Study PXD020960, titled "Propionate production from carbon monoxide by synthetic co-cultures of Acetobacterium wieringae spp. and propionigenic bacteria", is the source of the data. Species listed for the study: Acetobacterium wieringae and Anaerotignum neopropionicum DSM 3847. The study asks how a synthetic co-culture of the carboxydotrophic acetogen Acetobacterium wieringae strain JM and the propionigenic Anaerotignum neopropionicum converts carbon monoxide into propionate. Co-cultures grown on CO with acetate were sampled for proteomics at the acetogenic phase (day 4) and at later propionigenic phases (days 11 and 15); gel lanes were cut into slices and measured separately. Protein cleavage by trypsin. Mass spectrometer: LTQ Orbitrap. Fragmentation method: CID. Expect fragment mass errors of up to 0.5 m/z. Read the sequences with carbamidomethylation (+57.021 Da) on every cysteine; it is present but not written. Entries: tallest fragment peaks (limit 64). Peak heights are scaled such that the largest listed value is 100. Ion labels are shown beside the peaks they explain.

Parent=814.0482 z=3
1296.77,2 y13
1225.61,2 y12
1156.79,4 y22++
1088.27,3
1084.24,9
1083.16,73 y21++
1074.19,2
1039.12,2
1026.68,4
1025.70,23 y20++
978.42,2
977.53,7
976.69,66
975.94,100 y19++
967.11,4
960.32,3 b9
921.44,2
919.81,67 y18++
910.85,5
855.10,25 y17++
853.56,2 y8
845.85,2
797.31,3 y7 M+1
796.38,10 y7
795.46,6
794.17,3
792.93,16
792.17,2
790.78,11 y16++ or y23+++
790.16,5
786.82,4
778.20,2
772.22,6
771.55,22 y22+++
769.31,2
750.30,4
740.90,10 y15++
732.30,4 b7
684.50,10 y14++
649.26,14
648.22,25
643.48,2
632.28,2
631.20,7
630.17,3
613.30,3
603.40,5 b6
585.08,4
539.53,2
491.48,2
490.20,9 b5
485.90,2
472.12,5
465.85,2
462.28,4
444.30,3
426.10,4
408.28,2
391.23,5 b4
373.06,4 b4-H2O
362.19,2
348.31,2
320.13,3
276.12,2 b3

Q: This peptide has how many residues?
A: 24 residues in total.

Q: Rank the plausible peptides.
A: AGM[Oxidation]DVLEEVLAAGEGEGGYEDKGK - 99%